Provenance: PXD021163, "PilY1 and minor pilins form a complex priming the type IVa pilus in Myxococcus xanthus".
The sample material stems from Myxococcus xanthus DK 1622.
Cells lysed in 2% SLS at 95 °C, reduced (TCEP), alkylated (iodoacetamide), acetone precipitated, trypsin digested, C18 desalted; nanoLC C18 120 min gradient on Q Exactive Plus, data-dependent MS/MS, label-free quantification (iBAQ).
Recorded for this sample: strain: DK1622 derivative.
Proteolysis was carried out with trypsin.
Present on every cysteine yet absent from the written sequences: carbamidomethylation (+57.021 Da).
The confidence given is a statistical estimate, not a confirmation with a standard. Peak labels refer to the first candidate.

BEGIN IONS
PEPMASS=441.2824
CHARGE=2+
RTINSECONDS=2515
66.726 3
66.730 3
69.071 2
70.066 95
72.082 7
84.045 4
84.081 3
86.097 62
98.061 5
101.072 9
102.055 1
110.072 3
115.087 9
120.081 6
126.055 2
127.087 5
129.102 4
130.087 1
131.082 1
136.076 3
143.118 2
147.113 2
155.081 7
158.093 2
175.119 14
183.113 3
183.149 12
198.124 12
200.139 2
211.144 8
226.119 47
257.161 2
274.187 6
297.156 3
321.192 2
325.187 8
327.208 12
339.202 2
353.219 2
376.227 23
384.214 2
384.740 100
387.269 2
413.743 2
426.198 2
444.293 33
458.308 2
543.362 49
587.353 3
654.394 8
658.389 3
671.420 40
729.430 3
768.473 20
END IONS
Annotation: y1+ +R at 175.119, y2+ +V at 274.187, y3+ +I at 387.269, y4+ +G at 444.293, y5+ +V at 543.362, y6+ +Q at 671.420, y7+ +P at 768.473, y7++ at 384.740, b2+ +IP at 211.144, b3+ +Q at 339.202, y1-NH3+ at 158.093, y2-NH3+ at 257.161, y6-NH3+ at 654.394, y7-NH3++ at 376.227, b3-H2O+ at 321.192, a2+ at 183.149, internal-PQ-CO at 198.124, internal-PQ at 226.119, internal-PQV at 325.187, imm. P at 70.066, imm. V at 72.082, imm. Q-NH3 at 84.045, imm. L/I at 86.097, imm. Q at 101.072
Candidates, best first: {"IPQVGIVR": "confident, 99%"}
PTMs: none
Chemical formula: C40H72N12O10
Calculated monoisotopic mass: 880.5494 Da
Share of listed intensity explained: 85%
Backbone bonds with an ion: 7 of 7
Species: Myxococcus xanthus
Residues the ladder does not order: none